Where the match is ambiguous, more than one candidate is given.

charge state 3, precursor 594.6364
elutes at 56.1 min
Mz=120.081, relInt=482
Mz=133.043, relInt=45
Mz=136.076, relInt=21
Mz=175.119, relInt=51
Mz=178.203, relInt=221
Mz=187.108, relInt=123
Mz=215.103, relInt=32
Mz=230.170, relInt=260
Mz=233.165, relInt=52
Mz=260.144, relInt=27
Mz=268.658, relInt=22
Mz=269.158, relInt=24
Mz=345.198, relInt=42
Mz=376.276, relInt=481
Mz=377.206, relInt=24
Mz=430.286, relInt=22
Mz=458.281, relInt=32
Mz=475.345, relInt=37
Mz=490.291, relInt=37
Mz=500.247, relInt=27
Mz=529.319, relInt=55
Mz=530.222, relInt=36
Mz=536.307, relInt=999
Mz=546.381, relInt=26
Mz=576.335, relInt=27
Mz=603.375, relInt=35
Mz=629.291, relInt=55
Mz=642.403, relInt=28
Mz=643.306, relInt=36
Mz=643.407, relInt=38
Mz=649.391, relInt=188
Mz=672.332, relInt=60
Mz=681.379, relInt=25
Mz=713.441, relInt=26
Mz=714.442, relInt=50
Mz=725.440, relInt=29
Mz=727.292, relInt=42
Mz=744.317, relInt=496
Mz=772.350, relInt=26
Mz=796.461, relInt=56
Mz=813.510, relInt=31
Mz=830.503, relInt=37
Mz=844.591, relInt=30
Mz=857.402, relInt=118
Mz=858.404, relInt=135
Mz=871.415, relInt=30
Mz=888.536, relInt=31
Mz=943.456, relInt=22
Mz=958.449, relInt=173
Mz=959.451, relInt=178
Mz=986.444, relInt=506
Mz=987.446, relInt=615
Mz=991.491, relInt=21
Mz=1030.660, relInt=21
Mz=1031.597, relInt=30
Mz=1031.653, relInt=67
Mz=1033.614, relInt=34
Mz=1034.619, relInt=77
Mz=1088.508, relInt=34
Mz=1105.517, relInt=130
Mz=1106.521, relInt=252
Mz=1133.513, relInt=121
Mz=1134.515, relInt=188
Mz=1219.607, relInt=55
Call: DVEREDIEFIC[+57.0215]K[+229.1629] - near certain
Elemental formula: C74[13C]4H125N18[15N]O26S | Calculated monoisotopic mass: 1780.8868 Da | Backbone bonds with an ion: 9 of 11 | From protein: T-complex protein 1 subunit delta (Cct4, P80315) | Residues: 327-338 | Organism: Mus musculus | Observed mass: 1780.887 Da
Peak annotations: 120.08 Imm-F, 133.04 Imm-C(cam), 187.11 a2, 215.10 b2, 230.17 cleaved tag, 260.14 y2-NH3²⁺, 268.66 y2²⁺, 376.28 y1, 500.25 b4, 530.22 int. ERED, 536.31 y2, 629.29 b5, 649.39 y3, 727.29 b6-NH3, 744.32 b6, 796.46 y4, 857.40 b7, 958.45 a8, 959.45 a8 M+1, 986.44 b8, 987.45 b8 M+1, 1105.52 a9, 1133.51 b9

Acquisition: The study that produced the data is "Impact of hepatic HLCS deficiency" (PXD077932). Derived from Mus musculus. Sample details: run type: fraction series; material: liver; genotype: Hlcs floxed; time: 24 h fasted; tmt mix: eGFP-injected control and iCre-injected Hlcs liver knockout; fraction: 9. The proteins were cleaved with trypsin. Precursors were fragmented using HCD; instrument: Orbitrap Fusion Lumos.